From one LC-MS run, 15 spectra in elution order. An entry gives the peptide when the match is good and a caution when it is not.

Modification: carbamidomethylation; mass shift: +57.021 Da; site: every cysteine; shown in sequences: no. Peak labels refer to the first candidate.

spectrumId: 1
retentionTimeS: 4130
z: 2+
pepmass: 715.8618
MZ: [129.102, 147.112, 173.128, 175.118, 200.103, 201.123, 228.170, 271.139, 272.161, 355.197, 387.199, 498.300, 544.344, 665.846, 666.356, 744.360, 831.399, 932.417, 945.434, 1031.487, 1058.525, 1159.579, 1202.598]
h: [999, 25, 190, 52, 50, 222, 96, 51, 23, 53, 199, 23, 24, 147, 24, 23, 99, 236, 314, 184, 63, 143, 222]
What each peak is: [(173.128, "a2"), (175.118, "y1"), (201.123, "b2"), (272.161, "b3"), (355.197, "b4-H2O"), (387.199, "y3"), (744.360, "y6"), (831.399, "y7"), (945.434, "y8"), (1058.525, "y9"), (1159.579, "y10")]
Best match: SLATLNSTQQPDR (99%)

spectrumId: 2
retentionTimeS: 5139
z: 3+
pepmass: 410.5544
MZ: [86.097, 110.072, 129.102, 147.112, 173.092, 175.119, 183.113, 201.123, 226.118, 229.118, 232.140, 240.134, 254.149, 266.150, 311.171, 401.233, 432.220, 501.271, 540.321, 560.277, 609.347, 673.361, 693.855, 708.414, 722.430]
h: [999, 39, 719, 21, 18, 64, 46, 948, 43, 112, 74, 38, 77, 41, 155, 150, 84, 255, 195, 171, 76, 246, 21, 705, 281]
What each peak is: [(86.097, "L/I immonium"), (175.119, "y1"), (201.123, "a2"), (229.118, "b2"), (232.140, "y2"), (401.233, "y7 2+"), (432.220, "y4"), (501.271, "y9 2+"), (560.277, "y5"), (673.361, "y6")]
Best match: DLAEKLQAEGR (99%)

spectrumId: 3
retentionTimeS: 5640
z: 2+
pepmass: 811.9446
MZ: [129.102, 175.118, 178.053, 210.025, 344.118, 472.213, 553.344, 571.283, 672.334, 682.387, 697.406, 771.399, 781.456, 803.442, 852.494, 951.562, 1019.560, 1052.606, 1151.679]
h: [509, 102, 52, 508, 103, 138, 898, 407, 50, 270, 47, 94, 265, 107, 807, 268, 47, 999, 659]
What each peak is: [(175.118, "y1"), (344.118, "b4"), (472.213, "b5"), (553.344, "y5"), (571.283, "b6"), (672.334, "b7"), (682.387, "y6"), (697.406, "y14 2+"), (771.399, "b8"), (781.456, "y7"), (852.494, "y8"), (951.562, "y9"), (1052.606, "y10"), (1151.679, "y11")]
Best match: NDGGKVTVAVEPPIAR (99%)

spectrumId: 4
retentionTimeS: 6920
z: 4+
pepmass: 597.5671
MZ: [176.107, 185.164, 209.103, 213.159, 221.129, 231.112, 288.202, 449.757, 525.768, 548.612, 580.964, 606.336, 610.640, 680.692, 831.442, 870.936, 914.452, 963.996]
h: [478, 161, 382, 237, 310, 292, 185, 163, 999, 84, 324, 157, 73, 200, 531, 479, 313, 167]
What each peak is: [(185.164, "VL-CO internal"), (213.159, "VL internal"), (221.129, "a2"), (231.112, "b2-H2O"), (288.202, "y2"), (525.768, "y8 2+"), (548.612, "y13 3+"), (580.964, "y14 3+"), (680.692, "y17 3+"), (831.442, "b15-H2O 2+"), (870.936, "y14 2+"), (914.452, "y15 2+"), (963.996, "y16 2+")]
Best match: FTVLVSPHVNKDARDQYEIR (90%)

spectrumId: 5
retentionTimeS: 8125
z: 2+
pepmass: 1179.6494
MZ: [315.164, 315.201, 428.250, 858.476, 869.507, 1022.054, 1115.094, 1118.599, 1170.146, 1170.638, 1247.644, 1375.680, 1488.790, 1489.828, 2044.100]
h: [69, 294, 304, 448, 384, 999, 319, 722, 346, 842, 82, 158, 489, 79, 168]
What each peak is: [(315.164, "b3"), (315.201, "y3"), (428.250, "b4"), (858.476, "y16 2+"), (869.507, "b8"), (1022.054, "b19 2+"), (1118.599, "y11"), (1170.146, "prec-H2O 2+"), (1170.638, "prec-NH3 2+"), (1247.644, "y12"), (1488.790, "y14"), (1489.828, "b14-NH3")]
Best match: SLNIVDKVIQEPLGGAHRDPAK isolated at M+1 (90%)

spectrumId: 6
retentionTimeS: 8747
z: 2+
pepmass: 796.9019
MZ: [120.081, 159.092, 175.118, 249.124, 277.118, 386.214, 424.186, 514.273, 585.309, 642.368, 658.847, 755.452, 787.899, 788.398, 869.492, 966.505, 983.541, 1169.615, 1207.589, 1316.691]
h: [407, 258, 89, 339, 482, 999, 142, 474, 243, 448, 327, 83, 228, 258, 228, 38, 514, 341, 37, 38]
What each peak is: [(120.081, "F immonium"), (159.092, "W immonium"), (175.118, "y1"), (249.124, "a2"), (277.118, "b2"), (386.214, "y3"), (424.186, "b3"), (514.273, "y4"), (585.309, "y9 2+"), (642.368, "y5"), (658.847, "y10 2+"), (755.452, "y6"), (787.899, "prec-H2O 2+"), (788.398, "prec-H2O 2+ isotope"), (869.492, "y7"), (966.505, "y8-NH3"), (983.541, "y8"), (1169.615, "y9"), (1207.589, "b9"), (1316.691, "y10")]
Best match: EFFWNNIKQPNR (99%)

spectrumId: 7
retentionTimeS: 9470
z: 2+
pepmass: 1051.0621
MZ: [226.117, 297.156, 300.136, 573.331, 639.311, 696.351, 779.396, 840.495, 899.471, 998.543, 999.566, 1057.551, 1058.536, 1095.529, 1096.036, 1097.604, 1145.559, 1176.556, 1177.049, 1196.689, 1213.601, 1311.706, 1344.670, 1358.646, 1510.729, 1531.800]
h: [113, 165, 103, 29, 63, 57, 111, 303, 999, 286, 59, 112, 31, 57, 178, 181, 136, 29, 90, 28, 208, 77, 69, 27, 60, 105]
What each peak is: [(696.351, "PSNHFL internal"), (899.471, "y8"), (998.543, "y9"), (1097.604, "y10"), (1196.689, "y11"), (1311.706, "y12"), (1531.800, "y14")]
Best match: LLAGNTGYDVVVPSNHFLGK (90%)

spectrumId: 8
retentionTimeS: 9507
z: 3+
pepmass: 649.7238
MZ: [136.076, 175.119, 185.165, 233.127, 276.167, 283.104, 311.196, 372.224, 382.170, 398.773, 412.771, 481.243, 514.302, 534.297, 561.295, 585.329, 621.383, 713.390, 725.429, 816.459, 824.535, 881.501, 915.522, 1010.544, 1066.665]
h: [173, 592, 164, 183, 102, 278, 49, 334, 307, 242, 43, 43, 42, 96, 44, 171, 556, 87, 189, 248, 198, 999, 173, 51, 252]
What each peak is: [(136.076, "Y immonium"), (175.119, "y1"), (311.196, "y5 2+"), (412.771, "b7 2+"), (621.383, "y5"), (824.535, "b7"), (881.501, "y7"), (1010.544, "y8"), (1066.665, "b9")]
Best match: RKEILALLEPYPLHVR (90%)

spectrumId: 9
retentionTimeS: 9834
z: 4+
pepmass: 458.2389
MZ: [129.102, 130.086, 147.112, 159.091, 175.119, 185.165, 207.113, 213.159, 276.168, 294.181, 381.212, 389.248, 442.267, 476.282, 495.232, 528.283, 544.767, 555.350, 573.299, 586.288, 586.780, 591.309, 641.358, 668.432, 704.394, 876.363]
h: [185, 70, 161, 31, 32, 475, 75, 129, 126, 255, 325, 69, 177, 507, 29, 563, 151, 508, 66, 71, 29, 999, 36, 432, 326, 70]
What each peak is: [(129.102, "y1-H2O"), (130.086, "y1-NH3"), (147.112, "y1"), (159.091, "W immonium"), (185.165, "a2"), (213.159, "b2"), (294.181, "y2"), (381.212, "y3"), (528.283, "y4"), (544.767, "b9 2+"), (586.288, "b10-H2O 2+"), (586.780, "b10-NH3 2+"), (641.358, "y5")]
Best match: VLSVHHWNDTLFSFK (99%)
Looks chimeric with: KDVVILLDSITR (3+), giving y1 175.119, y2 276.168, y3 389.248, b4 442.267, y4 476.282, b5 555.350, y5 591.309, b6 668.432, y6 704.394

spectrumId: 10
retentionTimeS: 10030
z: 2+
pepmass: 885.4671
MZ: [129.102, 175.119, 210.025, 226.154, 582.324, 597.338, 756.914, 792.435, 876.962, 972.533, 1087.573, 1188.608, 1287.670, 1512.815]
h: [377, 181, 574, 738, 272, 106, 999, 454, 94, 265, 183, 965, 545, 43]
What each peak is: [(175.119, "y1"), (226.154, "PK internal"), (582.324, "b6"), (756.914, "y13 2+"), (792.435, "y14 2+"), (876.962, "prec-NH3 2+"), (972.533, "y8"), (1188.608, "y10"), (1287.670, "y11"), (1512.815, "y13")]
Best match: ADAPKVTDEELAELIR (90%)

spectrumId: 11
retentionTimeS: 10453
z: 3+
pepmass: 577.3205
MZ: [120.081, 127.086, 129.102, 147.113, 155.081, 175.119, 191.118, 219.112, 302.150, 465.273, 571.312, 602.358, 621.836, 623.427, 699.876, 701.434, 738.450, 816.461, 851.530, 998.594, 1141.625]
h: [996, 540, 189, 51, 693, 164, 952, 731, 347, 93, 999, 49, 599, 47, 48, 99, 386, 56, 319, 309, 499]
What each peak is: [(120.081, "F immonium"), (175.119, "y1"), (191.118, "a2"), (219.112, "b2"), (465.273, "y8 2+"), (571.312, "y10 2+"), (602.358, "y5"), (621.836, "y11 2+"), (699.876, "y13 2+"), (701.434, "y6"), (816.461, "y7"), (1141.625, "y10")]
Best match: AFLGVTPDLDVIKADR (99%)

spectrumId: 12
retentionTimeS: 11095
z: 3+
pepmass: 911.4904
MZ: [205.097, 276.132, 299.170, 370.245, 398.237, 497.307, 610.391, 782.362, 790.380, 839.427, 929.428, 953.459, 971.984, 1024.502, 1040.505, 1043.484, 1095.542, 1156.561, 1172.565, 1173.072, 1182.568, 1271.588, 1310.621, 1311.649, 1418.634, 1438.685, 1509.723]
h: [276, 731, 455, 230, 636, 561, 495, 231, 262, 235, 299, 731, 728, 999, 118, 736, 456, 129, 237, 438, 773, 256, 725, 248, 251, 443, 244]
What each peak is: [(299.170, "b3"), (370.245, "a4"), (398.237, "b4"), (497.307, "b5"), (610.391, "b6"), (839.427, "y8"), (953.459, "y9"), (1024.502, "y10"), (1095.542, "y11"), (1182.568, "y12"), (1310.621, "y14"), (1438.685, "y16"), (1509.723, "y17")]
Best match: LANVVILATGGTIAGAGASAANSATYQAAK (90%)
Looks chimeric with: FGAITYHPVAEKFDINFDESYIR (3+), giving b2 205.097, b3 276.132, y6 782.362, b7 790.380, y7 929.428, y9 1156.561, y10 1271.588

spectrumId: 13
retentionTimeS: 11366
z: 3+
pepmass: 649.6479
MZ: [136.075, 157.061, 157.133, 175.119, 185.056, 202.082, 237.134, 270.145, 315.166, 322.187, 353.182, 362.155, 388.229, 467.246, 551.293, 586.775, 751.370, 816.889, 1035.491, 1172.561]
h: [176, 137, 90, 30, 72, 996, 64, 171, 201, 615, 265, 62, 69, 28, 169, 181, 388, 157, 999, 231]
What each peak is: [(175.119, "y1"), (185.056, "b2-NH3"), (202.082, "b2"), (237.134, "VH internal"), (315.166, "b3"), (322.187, "y2"), (362.155, "MMV internal"), (467.246, "MVVH internal"), (586.775, "y9 2+"), (751.370, "y12 2+"), (816.889, "y13 2+"), (1035.491, "y8"), (1172.561, "y9")]
Best match: SNLMMVVHPELMQDFR (90%)

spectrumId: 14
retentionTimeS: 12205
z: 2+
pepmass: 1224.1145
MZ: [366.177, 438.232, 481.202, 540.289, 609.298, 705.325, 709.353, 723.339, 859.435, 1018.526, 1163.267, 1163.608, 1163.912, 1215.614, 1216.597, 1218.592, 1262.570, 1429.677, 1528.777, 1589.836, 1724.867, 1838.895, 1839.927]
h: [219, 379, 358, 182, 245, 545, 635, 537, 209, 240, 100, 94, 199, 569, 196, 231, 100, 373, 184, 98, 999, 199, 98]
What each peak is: [(366.177, "b3"), (438.232, "y4"), (481.202, "b4"), (609.298, "b5"), (705.325, "b6-H2O"), (723.339, "b6"), (1018.526, "b9"), (1215.614, "prec-NH3 2+"), (1429.677, "y13"), (1528.777, "y14"), (1724.867, "y16"), (1838.895, "y17")]
Best match: DLHDKNPVVFCVMNGGLIFSGK (70%); DLHDKNPVVFCVM(ox)NGGLIFAGK (15%)
More than one peptide fits the precursor and some of the fragments.

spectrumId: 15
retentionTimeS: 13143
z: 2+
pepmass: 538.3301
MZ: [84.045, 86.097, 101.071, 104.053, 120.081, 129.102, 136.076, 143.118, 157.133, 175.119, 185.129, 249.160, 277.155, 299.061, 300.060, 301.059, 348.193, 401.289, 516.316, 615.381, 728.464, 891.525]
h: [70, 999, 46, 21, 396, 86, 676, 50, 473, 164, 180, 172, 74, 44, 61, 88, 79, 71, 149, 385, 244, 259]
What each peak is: [(86.097, "L/I immonium"), (136.076, "Y immonium"), (157.133, "a2"), (175.119, "y1"), (185.129, "b2"), (249.160, "LY-CO internal"), (277.155, "LY internal"), (348.193, "b3"), (401.289, "y3"), (516.316, "y4"), (615.381, "y5"), (728.464, "y6"), (891.525, "y7")]
Best match: ALYLVDLLR (99%)

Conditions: Organism(s): Pseudomonas putida KT2440. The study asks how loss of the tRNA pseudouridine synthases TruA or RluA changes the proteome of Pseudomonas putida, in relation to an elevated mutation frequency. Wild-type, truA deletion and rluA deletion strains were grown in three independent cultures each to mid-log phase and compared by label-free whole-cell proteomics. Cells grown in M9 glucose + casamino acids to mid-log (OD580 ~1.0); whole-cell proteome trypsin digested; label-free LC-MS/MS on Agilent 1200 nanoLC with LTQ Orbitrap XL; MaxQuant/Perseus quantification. Sample details: strain: PaW85 (KT2440 isogenic); material: whole cells; genotype: wild type; medium: M9 glucose + casamino acids; time: mid-log phase. Peptides were generated by digestion with trypsin. The instrument was LTQ Orbitrap XL.